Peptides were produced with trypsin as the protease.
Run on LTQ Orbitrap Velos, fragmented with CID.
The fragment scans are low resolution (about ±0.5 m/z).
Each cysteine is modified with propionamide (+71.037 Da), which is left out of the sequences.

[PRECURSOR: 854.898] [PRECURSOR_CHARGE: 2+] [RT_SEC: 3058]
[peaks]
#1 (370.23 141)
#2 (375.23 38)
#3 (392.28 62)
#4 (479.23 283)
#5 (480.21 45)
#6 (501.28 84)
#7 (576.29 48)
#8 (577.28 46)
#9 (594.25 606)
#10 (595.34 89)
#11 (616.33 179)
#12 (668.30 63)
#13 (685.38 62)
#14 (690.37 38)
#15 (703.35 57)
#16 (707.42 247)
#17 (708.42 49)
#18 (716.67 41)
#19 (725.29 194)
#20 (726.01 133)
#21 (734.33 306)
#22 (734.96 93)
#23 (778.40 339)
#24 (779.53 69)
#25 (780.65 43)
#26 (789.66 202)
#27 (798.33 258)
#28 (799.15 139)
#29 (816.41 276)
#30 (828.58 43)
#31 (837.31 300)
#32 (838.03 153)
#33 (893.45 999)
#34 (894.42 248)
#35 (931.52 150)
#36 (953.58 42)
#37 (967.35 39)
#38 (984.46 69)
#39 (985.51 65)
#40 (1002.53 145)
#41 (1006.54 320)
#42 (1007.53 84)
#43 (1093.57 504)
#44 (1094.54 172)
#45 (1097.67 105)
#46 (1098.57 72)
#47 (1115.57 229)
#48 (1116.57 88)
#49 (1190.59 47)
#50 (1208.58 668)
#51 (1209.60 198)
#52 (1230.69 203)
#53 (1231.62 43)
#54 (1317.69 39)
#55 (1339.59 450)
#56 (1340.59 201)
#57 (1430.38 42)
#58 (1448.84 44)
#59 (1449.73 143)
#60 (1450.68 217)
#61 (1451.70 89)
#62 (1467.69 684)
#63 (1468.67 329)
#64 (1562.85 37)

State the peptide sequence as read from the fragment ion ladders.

At charge 2+, a precursor m/z of 854.898 gives a neutral mass of 1707.781 Da.

Beginning at water plus a proton (19.018), read the y ions from the C-terminus:
y ion 392.28: +373.26 = an unresolved gap
y ion 479.23: +86.95 = S
y ion 594.25: +115.02 = D
y ion 707.42: +113.17 = L/I
y ion 778.40: +70.98 = A
y ion 893.45: +115.05 = D
y ion 1006.54: +113.09 = L/I
y ion 1093.57: +87.03 = S
y ion 1208.58: +115.01 = D
y ion 1339.59: +131.01 = M
y ion 1467.69: +128.10 = K/Q
How far from the last y ion to MH+? 241.10 = a gap consistent with K/Q + L/I

Starting from a proton (1.007), the b series reads from the N-terminus:
b ion 370.23: +369.22 = an unresolved gap
b ion 501.28: +131.05 = M
b ion 616.33: +115.05 = D
b ion 703.35: +87.02 = S
b ion 816.41: +113.06 = L/I
b ion 931.52: +115.11 = D
b ion 1002.53: +71.01 = A
b ion 1115.57: +113.04 = L/I
b ion 1230.69: +115.12 = D
b ion 1317.69: +87.00 = S
b ion 1448.84: +131.15 = M
b ion 1562.85: +114.01 = N
MH+ - H2O - last b ion: 127.93 = K/Q

The steps fix {241.10}(K/Q)MDSLDALDSMN(K/Q), where a mass stands for residues that they leave open. I and L are not distinguished.

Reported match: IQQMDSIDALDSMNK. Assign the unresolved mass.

241.10 Da is IQ, whose residues add up to 241.143.
Calculated mass 1707.781 Da; observed 1707.781 Da.

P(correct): 0.99
Fragment matches: b3+ (370.23); y3-NH3+ (375.23); y3+ (392.28); y4+ (479.23); y4+ isotope (480.21); b4+ (501.28); y5-H2O+ (576.29); y5+ (594.25); y5+ isotope (595.34); b5+ (616.33); b6-H2O+ (685.38); y6-NH3+ (690.37); b6+ (703.35); y6+ (707.42); y6+ isotope (708.42); y13++ (734.33); y7+ (778.40); y7+ isotope (779.53); b7-H2O+ or y14++ (798.33); b7+ (816.41); y8+ (893.45); y8+ isotope (894.42); b8+ (931.52); b9-H2O+ (984.46); b9+ (1002.53); y9+ (1006.54); y9+ isotope (1007.53); y10+ (1093.57); y10+ isotope (1094.54); b10+ (1115.57); b10+ isotope (1116.57); y11-H2O+ (1190.59); y11+ (1208.58); y11+ isotope (1209.60); b11+ (1230.69); b11+ isotope (1231.62); b12+ (1317.69); y12+ (1339.59); y12+ isotope (1340.59); b13+ (1448.84); y13-H2O+ (1449.73); y13-NH3+ (1450.68); y13-NH3+ isotope (1451.70); y13+ (1467.69); y13+ isotope (1468.67); b14+ (1562.85)